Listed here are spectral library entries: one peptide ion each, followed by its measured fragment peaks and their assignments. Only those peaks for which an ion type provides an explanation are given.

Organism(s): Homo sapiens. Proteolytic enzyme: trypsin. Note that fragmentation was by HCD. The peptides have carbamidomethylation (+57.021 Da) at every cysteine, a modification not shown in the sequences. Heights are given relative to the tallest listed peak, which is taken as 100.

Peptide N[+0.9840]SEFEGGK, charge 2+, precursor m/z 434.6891
102.055 44 imm(E)
120.081 26 imm(F)
129.102 27 y1-H2O
130.086 15 y1-NH3
147.113 20 y1
175.071 53 a2
185.056 25 b2-H2O
203.066 51 b2
204.134 12 y2
261.156 51 y3
314.098 38 b3-H2O
332.109 11 b3
372.188 12 y4-H2O
390.198 38 y4
537.267 100 y5
648.301 20 y6-H2O
666.310 68 y6
753.338 16 y7
Match confidence: 99%

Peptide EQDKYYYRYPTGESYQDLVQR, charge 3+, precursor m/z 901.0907
136.076 32 imm(Y)
175.120 27 y1
240.099 36 b2-H2O
244.130 29 int. DK
258.109 7 b2
286.151 11 y2-NH3
299.140 7 int. YY-CO
303.179 10 y2
320.172 3 int. YR
327.134 4 int. YY
355.125 13 b3-H2O
385.174 4 int. PTGE
402.247 14 y3
498.305 3 y4-NH3
515.332 100 y4
618.294 10 int. KYYY
630.360 28 y5
646.288 46 b5-H2O
664.300 3 b5
741.398 3 y6-NH3
758.416 19 y6
809.357 8 b6-H2O
921.481 12 y7
937.967 3 y15 2+
1008.514 23 y8
1019.489 24 y16 2+
1101.028 18 y17 2+
1194.593 16 y10
1222.595 6 y19 2+
1392.685 12 y12
1393.681 13 y12 isotope
Match confidence: 99%